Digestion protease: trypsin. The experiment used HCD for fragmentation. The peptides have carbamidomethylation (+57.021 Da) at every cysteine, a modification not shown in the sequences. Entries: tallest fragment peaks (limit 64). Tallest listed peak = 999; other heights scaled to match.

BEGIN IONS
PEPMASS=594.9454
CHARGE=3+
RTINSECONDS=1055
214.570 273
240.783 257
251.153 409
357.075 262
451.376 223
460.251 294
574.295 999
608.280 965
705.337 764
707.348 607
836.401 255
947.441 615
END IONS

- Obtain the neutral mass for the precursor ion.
  The calculation (m/z − 1.00728) × 3 returns 1781.814 Da.

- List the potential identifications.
  HINDQVENQMNSPTR
Reliability: 99%

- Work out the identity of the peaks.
  460.25 y4, 574.30 y5, 705.34 y6, 947.44 y8, 251.15 b2, 608.28 b5, 707.35 b6, 836.40 b7

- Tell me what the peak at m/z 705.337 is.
  The peak at m/z 705.337 is y6: the last 6 residues (MNSPTR), charge 1+.

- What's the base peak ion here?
  mz=574.295; ion=y5; description=the last 5 residues (NSPTR), charge 1+